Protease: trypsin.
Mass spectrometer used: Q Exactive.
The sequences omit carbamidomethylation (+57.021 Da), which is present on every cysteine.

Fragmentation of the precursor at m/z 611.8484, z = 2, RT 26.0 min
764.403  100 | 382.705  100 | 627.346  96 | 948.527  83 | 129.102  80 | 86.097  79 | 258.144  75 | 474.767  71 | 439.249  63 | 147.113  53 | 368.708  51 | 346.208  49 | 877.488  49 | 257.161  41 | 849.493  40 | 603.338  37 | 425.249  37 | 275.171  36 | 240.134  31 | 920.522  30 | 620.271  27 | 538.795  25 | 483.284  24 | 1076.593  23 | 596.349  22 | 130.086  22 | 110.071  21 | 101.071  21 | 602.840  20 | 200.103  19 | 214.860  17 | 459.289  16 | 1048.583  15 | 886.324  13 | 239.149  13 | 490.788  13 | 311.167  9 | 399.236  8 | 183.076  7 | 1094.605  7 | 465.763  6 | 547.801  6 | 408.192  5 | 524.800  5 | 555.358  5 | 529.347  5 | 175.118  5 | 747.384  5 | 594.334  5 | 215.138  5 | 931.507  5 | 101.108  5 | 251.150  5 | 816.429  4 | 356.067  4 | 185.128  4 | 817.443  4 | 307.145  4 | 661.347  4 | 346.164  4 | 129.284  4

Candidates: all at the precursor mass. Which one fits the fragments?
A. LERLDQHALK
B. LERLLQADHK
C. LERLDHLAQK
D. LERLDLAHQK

LERLDHLAQK, option C.

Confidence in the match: high
Assigned peaks:
ion	m/z
y1	147.11
y2	275.17
y3	346.21
y4	459.29
y5	596.35
y8++	490.79
b3	399.24
b5	627.35
b6	764.40
b6++	382.71
b7	877.49
b7++	439.25
b8	948.53
b8++	474.77
b9	1076.59
b9++	538.80
y1-H2O	129.10
y1-NH3	130.09
y2-H2O	257.16
y2-NH3	258.14
b6-NH3	747.38
b8-NH3	931.51
b8-H2O++	465.76
a2	215.14
a7	849.49
a9	1048.58
p-H2O++	602.84
p-NH3++	603.34
int(LA)	185.13
int(AQ)	200.10
int(HL)	251.15
L/I immonium	86.10
Q immonium	101.07
K immonium	101.11
H immonium	110.07